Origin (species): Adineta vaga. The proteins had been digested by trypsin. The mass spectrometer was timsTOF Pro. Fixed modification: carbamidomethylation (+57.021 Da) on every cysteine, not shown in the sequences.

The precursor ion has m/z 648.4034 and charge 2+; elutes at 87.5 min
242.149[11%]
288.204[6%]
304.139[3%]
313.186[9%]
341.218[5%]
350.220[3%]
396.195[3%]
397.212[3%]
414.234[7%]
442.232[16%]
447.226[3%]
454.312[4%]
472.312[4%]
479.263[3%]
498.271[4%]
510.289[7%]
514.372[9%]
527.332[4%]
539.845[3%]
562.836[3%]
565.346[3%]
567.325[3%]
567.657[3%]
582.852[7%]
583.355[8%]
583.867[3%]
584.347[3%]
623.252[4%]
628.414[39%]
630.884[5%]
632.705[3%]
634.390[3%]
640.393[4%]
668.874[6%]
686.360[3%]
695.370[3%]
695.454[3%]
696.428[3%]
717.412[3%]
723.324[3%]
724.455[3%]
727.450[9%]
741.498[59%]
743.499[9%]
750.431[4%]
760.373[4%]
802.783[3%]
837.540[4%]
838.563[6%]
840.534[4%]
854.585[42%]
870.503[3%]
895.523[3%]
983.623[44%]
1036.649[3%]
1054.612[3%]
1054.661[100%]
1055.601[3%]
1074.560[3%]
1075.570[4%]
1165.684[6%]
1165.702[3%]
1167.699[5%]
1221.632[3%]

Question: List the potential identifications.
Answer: LQAEILNLILR
Assignment confidence: 0.99

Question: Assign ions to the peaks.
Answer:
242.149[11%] b2
288.204[6%] y2
304.139[3%] ?
313.186[9%] b3
341.218[5%] ILN internal
350.220[3%] ?
396.195[3%] ?
397.212[3%] ?
414.234[7%] a4
442.232[16%] b4
447.226[3%] ?
454.312[4%] ?
472.312[4%] ?
479.263[3%] ?
498.271[4%] ?
510.289[7%] ?
514.372[9%] y4
527.332[4%] ?
539.845[3%] ?
562.836[3%] ?
565.346[3%] ?
567.325[3%] ?
567.657[3%] ?
582.852[7%] y10-18^2+
583.355[8%] y10-17^2+
583.867[3%] ?
584.347[3%] ?
623.252[4%] ?
628.414[39%] y5
630.884[5%] ?
632.705[3%] ?
634.390[3%] ?
640.393[4%] ?
668.874[6%] ?
686.360[3%] ?
695.370[3%] ?
695.454[3%] ?
696.428[3%] ?
717.412[3%] ?
723.324[3%] ?
724.455[3%] ?
727.450[9%] ?
741.498[59%] y6
743.499[9%] ?
750.431[4%] ?
760.373[4%] ?
802.783[3%] ?
837.540[4%] ?
838.563[6%] ?
840.534[4%] ?
854.585[42%] y7
870.503[3%] ?
895.523[3%] b8
983.623[44%] y8
1036.649[3%] y9-18
1054.612[3%] ?
1054.661[100%] y9
1055.601[3%] ?
1074.560[3%] ?
1075.570[4%] ?
1165.684[6%] ?
1165.702[3%] y10-17
1167.699[5%] ?
1221.632[3%] ?
Likely interfering peptide: EKAPAIIFIDELDAIGTK/3 at m/z 648.69, with y7 717.412, b8 870.503, y10 1074.560, y11 1221.632